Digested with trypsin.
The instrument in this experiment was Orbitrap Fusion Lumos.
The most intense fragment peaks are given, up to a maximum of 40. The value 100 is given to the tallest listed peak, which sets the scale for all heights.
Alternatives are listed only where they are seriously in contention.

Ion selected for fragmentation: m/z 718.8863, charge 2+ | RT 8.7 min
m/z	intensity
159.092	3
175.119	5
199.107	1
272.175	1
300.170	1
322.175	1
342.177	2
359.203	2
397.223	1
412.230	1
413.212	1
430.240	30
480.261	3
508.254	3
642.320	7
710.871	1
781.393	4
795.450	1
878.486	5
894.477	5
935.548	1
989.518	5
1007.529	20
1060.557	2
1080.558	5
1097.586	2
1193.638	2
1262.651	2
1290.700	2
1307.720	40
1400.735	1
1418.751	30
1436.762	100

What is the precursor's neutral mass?
1435.758 Da [(m/z − 1.00728) × 2].

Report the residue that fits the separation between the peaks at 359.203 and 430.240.
The residue mass of alanine (A) is 71.037, which matches the gap of 71.037.

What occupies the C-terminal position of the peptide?
R = arginine.

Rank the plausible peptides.
EPLWIRPDAPSR
How sure: 0.99

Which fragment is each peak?
159.092 = Imm-W, 175.119 = y1, 199.107 = a2, 272.175 = int LW-CO, 300.170 = int LW, 322.175 = b3-H2O, 342.177 = y3-NH3, 359.203 = y3, 397.223 = int PLW, 412.230 = y4-H2O, 413.212 = y4-NH3, 430.240 = y4, 508.254 = b4-H2O, 642.320 = y6, 781.393 = y7-NH3, 795.450 = b6, 894.477 = y8-NH3, 989.518 = b8-H2O, 1007.529 = b8, 1060.557 = b9-H2O, 1080.558 = y9-NH3, 1097.586 = y9, 1193.638 = y10-NH3, 1262.651 = b11, 1290.700 = y11-NH3, 1307.720 = y11, 1436.762 = parent

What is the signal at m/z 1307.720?
The peak at m/z 1307.720 comes from y11, that is, the last 11 residues (PLWIRPDAPSR), charge 1+.

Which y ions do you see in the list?
y1, y3, y4, y6, y9 and y11.

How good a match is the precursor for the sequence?
Against the calculated m/z of 718.8859, the error is +0.6 ppm.

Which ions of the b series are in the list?
b6, b8 and b11.